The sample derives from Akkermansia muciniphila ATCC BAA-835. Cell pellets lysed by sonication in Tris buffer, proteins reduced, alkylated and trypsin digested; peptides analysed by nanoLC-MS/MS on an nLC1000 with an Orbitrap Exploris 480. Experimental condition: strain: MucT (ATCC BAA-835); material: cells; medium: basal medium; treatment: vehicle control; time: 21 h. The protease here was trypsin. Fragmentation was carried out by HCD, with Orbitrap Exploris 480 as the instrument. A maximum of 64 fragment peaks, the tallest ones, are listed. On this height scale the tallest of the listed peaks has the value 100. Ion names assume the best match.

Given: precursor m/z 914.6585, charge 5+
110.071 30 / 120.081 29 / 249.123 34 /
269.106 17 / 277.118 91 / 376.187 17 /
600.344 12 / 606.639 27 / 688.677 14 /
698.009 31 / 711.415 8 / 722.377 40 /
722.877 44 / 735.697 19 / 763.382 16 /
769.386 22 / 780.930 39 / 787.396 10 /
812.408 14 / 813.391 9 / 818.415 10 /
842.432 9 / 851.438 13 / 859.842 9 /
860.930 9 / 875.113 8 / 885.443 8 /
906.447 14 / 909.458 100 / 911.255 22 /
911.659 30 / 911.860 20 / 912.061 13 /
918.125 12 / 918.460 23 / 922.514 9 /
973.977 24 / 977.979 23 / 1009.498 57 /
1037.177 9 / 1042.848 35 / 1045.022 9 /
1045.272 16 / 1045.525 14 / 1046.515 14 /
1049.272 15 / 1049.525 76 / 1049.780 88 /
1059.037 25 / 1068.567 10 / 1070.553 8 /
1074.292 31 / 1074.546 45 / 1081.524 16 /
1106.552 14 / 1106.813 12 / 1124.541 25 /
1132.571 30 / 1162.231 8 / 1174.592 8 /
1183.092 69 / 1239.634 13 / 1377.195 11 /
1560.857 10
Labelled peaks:
mz,ion
110.071,Imm-H
120.081,Imm-F
249.123,a2
277.118,b2
376.187,b3
600.344,b10++
606.639,y16+++
698.009,b18+++
711.415,internal PSRLEK
722.377,b12++
722.877,y13++
735.697,b19+++
769.386,b20+++
787.396,y14++
818.415,b21+++
851.438,b22+++
860.930,y15++
875.113,b23+++
885.443,b15++
909.458,y16++
911.255,p-NH3^5
918.125,b24+++
918.460,b24+++ M+1
973.977,y17++
977.979,b17++
1009.498,y18++
1042.848,y28+++
1046.515,b18++
1059.037,y19++
1132.571,y20++
1183.092,y21++
1239.634,y22++
Top hit: FEVPSRLEKIEDPNDANHLTFVAEPFENGYGHTLGNSLRR (prob. 90%)
Calculated mass: 4568.2473 Da
Precursor mass error: +1.9 ppm
Share of listed intensity explained: 59%
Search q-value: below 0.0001
Protein: DNA-directed RNA polymerase subunit alpha (rpoA, B2UL53)
Position in protein: 20-59
Species: Akkermansia muciniphila
Observed mass: 4568.256 Da
Order taken from the database: F1-E2, P4-I10, E11-D12, P13-D15, A16-N17, N28-R40